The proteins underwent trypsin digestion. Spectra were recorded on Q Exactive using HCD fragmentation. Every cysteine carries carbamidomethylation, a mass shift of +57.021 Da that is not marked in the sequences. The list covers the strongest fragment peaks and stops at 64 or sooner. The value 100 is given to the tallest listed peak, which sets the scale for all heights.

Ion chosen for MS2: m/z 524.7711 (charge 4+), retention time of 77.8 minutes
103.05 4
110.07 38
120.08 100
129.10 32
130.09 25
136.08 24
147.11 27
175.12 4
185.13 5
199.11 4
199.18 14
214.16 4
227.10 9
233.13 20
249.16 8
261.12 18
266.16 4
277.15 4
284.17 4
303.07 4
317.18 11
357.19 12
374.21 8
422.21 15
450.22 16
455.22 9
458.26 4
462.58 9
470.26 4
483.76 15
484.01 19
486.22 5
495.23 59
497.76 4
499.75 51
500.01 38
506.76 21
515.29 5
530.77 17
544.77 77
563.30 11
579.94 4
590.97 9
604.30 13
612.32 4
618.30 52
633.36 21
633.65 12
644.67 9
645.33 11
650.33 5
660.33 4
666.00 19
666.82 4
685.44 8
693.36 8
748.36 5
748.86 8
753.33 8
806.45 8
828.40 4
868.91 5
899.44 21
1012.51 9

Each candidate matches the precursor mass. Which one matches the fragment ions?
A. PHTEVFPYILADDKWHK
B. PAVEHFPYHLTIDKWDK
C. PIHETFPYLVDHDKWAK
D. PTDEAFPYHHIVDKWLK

Pick A, PHTEVFPYILADDKWHK. In terms of matched b and y ions, the counts are 12 for A, 2 for B, 4 for C and 2 for D.

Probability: 99%
Marked peaks:
120.08 F immonium
110.07 H immonium
129.10 y1-H2O
147.11 y1
130.09 y1-NH3
136.08 Y immonium
899.44 y7
506.76 y8++
450.22 y7++
357.19 y5++
563.30 y9++
462.58 y11+++
1012.51 y8
693.36 y11++
374.21 internal PYI
470.26 y3
266.16 y2-H2O
828.40 y6
497.76 y8-H2O++
284.17 y2